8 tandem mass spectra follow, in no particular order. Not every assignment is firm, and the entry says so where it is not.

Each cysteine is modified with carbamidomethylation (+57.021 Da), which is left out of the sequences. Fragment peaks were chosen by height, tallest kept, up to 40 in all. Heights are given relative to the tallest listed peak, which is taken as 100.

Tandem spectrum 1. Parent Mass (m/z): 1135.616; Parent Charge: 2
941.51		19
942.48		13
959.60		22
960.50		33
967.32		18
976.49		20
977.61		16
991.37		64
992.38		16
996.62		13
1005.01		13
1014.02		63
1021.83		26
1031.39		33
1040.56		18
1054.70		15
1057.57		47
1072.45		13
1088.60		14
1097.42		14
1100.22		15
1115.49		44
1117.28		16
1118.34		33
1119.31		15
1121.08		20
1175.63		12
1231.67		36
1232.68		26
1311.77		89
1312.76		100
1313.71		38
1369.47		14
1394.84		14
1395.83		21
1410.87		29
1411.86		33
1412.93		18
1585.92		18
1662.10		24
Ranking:
  FGGDSPLSVVPVLTQGEVVIEK (60%)
Measured neutral mass: 2269.217 Da
What each peak is: 941.51 (b10-H2O+) | 942.48 (b10-H2O+ M+1) | 959.60 (b10+) | 1005.01 (y19++) | 1115.49 (y10+) | 1311.77 (y12+) | 1410.87 (y13+)

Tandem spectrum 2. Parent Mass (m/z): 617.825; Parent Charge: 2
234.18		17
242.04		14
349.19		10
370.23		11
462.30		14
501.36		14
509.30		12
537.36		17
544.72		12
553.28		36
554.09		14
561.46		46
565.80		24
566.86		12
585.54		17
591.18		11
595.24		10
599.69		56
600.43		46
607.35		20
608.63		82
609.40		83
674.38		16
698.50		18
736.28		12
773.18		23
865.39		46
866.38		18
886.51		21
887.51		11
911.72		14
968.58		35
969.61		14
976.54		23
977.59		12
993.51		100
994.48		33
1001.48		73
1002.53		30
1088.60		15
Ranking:
  LKQEENFGAAK (98%)
Bond coverage: 7 of 10 | Source protein: carotenoid 9,10-dioxygenase (KP509_01G106600, A0A8T2VMP8) | Position in protein: 196-206 | Taxon: Ceratopteris richardii | Measured neutral mass: 1233.635 Da
What each peak is: 242.04 (b2+) | 370.23 (b3+) | 509.30 (b9++) | 561.46 (y10++) | 607.35 (y6+) | 608.63 (precursor-H2O++) | 736.28 (y7+) | 865.39 (y8+) | 866.38 (y8+ M+1) | 976.54 (y9-NH3+) | 977.59 (y9-NH3+ M+1) | 993.51 (y9+) | 994.48 (y9+ M+1) | 1088.60 (b10+)

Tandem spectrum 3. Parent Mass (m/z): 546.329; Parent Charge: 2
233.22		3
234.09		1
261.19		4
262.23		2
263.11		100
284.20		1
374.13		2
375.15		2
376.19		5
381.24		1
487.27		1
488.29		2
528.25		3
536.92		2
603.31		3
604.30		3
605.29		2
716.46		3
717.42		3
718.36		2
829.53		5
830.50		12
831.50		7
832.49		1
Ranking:
  M(+15.99)DLIKKSIK (65%)
Measured neutral mass: 1090.643 Da
What each peak is: 263.11 (b2+) | 376.19 (b3+) | 603.31 (y5+) | 716.46 (y6+) | 717.42 (a6+) | 829.53 (y7+) | 832.49 (b7+)

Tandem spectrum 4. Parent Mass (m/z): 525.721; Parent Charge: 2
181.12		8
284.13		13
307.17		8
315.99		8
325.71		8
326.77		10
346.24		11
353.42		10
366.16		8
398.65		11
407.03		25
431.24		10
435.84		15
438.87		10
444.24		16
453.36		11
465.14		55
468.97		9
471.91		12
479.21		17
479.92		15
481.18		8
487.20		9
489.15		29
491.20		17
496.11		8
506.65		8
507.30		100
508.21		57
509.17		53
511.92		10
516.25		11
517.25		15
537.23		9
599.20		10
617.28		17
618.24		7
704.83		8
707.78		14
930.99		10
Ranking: not identified
Measured neutral mass: 1049.427 Da

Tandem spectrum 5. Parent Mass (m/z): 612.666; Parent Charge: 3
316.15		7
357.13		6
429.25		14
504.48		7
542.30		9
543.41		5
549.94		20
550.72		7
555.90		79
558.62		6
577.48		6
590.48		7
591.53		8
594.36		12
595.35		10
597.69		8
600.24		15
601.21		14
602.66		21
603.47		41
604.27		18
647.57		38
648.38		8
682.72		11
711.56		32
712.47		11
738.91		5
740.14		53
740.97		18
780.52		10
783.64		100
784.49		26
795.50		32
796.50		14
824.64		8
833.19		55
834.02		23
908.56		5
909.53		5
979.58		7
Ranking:
  NLEGAGGITDVAPGRPRR (60%)
Measured neutral mass: 1834.976 Da
What each peak is: 357.13 (b3+) | 542.30 (b6+) | 549.94 (b12++) | 647.57 (y12++) | 711.56 (y14++) | 740.14 (y15++) | 908.56 (y8+)

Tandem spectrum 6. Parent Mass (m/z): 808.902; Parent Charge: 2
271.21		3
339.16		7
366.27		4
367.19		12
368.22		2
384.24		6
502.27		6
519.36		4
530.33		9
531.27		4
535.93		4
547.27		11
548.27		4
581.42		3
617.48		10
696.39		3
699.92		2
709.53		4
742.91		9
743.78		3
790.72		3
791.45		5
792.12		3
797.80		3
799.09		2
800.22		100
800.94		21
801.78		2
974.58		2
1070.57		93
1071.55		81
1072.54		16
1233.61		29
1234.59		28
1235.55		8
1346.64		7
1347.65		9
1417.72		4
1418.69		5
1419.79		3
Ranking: no reliable match
Measured neutral mass: 1615.789 Da

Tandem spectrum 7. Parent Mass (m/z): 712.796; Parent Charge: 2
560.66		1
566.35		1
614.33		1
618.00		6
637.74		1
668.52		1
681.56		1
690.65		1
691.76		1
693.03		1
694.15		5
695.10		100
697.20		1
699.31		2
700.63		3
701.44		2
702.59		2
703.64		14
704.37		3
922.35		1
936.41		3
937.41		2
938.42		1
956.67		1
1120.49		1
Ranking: no reliable match
Measured neutral mass: 1423.577 Da

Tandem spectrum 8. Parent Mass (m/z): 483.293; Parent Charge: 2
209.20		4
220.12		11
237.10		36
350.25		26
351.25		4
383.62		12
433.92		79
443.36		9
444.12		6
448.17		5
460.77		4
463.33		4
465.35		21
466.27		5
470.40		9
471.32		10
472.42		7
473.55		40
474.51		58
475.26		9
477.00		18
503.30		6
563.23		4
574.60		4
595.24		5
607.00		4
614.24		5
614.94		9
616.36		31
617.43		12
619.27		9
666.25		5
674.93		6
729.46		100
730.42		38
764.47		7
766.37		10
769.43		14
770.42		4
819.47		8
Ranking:
  VHLLNIEK (90%)
Bond coverage: 5 of 7 | Source protein: Protein kinase domain-containing protein (KP509_20G085000, A0A8T2SGZ9) | Position in protein: 203-210 | Taxon: Ceratopteris richardii | Measured neutral mass: 964.571 Da
What each peak is: 209.20 (a2+) | 220.12 (b2-NH3+) | 237.10 (b2+) | 350.25 (b3+) | 351.25 (b3+ M+1) | 433.92 (y7++) | 463.33 (b4+) | 474.51 (precursor-H2O++) | 475.26 (precursor-NH3++) | 503.30 (y4+) | 616.36 (y5+) | 617.43 (y5+ M+1) | 729.46 (y6+) | 730.42 (y6+ M+1) | 819.47 (b7+)

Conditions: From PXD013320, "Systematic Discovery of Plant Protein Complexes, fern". Organism of origin: Ceratopteris richardii. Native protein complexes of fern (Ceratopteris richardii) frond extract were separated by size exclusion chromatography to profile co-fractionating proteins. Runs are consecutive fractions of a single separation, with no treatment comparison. Proteins were cut into peptides with trypsin. Instrument for these spectra: Orbitrap Fusion. MS2 resolution: low (0.5 m/z tolerance).